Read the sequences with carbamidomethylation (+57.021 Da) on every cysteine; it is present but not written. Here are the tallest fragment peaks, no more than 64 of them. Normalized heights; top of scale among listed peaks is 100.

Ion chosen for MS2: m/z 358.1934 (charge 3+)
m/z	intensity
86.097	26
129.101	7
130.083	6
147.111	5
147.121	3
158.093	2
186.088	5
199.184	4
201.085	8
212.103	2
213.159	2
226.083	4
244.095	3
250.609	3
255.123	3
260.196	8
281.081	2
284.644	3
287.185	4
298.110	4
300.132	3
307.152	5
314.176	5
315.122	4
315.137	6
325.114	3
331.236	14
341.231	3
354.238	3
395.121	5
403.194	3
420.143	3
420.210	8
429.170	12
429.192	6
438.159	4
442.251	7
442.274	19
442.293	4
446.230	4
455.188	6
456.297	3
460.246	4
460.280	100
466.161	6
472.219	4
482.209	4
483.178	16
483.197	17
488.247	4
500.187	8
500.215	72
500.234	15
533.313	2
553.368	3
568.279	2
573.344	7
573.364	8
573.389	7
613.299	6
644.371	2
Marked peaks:
y1 147.111
y2 260.196
y3 331.236
y4 460.280
y5 573.364
y5++ 287.185
b2 186.088
b3 315.137
b4 429.170
b5 500.215
b6 613.299
y1-H2O 129.101
y4-H2O 442.274
b3-NH3 298.110
b5-H2O 482.209
b5-NH3 483.178
a2 158.093
a5 472.219
int. AE 201.085
int. EN-H2O 226.083
int. EN 244.095
int. AIE 314.176
imm. L/I 86.097
Suggested sequence: NAENAIEALK (confidence 0.99)
PTMs: none
Elemental formula: C45H77N13O17
Error: +2.2 ppm
Intensity explained: 65%
Backbone bonds with an ion: 8 of 9
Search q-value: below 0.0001
Measured neutral mass: 1071.558 Da
Stretches of unproven order: N1-A2

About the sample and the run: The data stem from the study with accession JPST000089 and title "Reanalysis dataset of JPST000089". Organism: Homo sapiens. Sample conditions: strain: TIG-120; material: dermal fibroblast cells. Proteolysis was carried out with trypsin. Instrument | TripleTOF 5600.